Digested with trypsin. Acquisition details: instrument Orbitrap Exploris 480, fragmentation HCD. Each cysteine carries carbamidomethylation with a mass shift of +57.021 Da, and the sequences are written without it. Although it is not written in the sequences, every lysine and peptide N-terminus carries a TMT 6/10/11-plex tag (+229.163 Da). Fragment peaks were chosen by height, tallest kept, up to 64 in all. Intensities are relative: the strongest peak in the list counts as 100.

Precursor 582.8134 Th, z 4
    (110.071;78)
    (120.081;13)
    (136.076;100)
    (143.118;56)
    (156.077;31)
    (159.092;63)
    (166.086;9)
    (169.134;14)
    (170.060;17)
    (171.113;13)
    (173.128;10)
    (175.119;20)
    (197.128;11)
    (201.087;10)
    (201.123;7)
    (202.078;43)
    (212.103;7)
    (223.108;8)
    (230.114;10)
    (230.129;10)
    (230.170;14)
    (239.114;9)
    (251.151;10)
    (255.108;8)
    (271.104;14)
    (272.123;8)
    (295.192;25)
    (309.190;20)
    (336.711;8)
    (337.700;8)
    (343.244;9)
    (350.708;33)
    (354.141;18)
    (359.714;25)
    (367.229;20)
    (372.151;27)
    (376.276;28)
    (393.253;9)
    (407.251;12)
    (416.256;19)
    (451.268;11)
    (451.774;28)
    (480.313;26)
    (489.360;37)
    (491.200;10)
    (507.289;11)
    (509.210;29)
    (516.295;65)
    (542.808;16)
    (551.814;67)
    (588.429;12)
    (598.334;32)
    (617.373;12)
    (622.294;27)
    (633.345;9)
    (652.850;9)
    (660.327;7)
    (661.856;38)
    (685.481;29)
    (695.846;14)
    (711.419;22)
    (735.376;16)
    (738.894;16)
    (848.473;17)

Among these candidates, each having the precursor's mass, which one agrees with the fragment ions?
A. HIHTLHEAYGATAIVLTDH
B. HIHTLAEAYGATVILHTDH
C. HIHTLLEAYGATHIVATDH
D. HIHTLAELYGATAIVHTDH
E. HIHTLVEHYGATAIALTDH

B, peptide HIHTLAEAYGATVILHTDH. How many b and y ions does each candidate match? 9 for A, 18 for B, 9 for C, 13 for D and 9 for E.

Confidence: confident
Fragment ions:
110.071,immonium H
136.076,immonium Y
156.077,y1
173.128,int TV-CO
201.087,int AE
201.123,int TV
212.103,int GAT-H2O
230.114,int GAT
230.170,cleaved tag
239.114,int HT
251.151,int IH
255.108,y4++
271.104,y2
272.123,int AEA
309.190,b3++
350.708,b4-H2O++
354.141,y3-H2O
359.714,b4++
367.229,b1
372.151,y3
407.251,b5-H2O++
416.256,b5++
451.774,b6++
480.313,b2
491.200,y4-H2O
507.289,b7-H2O++
509.210,y4
516.295,b7++
542.808,b8-H2O++
551.814,b8++
617.373,b3
622.294,y5
633.345,b9++
652.850,b10-H2O++
661.856,b10++
735.376,y6
738.894,b12-H2O++